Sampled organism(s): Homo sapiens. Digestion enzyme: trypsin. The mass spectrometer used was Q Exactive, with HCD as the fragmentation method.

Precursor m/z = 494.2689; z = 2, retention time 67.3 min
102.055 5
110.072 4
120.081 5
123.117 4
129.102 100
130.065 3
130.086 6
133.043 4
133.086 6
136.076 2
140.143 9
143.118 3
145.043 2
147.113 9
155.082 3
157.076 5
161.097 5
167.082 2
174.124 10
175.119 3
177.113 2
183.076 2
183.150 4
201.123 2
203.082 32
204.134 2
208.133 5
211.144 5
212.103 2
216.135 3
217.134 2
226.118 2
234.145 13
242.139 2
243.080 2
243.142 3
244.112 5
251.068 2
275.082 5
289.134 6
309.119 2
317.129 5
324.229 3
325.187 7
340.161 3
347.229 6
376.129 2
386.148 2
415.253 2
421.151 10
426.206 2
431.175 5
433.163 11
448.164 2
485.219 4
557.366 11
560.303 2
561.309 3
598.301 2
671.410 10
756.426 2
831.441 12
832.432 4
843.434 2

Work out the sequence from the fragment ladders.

A neutral mass of 986.523 Da follows from the precursor at m/z 494.2689 with charge 2+.

y ions, from the C-terminus, starting at water plus a proton (19.018):
y1 147.113: +128.095 = K
y2 234.145: +87.032 = S
y3 347.229: +113.084 = L/I
y5 557.366: +210.137 = a gap that fits L/I + P (order open)
y6 671.410: +114.044 = N
y7 831.441: +160.031 = C(+57.02)
Last y ion to MH+: 156.09 = V with the terminal +57.02

The b-ion series, read from the N-terminus, with a start of 1.007 (one proton):
b2 317.129: +316.122 = a gap that fits C(+57.02) + R (order open)
b3 431.175: +114.046 = N

From these steps alone: (cam)-VC(cam)N[gap 210.137]LSK. Mass does not tell L from I, so L stands for either.

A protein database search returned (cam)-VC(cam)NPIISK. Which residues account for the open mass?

210.137: PI, 210.137 by calculation
Whole peptide: calculated 986.522 Da, measured 986.523.

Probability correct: 0.90
Annotation:
mz,ion
129.102,a1
130.086,y1-17
133.043,immonium C(cam)
147.113,y1
183.150,int. PI-28
201.123,int. IS
211.144,int. PI
212.103,int. NP
216.135,y2-18
234.145,y2
275.082,int. C(cam)N
289.134,a2
317.129,b2
324.229,int. PII
325.187,int. NPI
347.229,y3
431.175,b3
485.219,int. C(cam)NPI
557.366,y5
671.410,y6
831.441,y7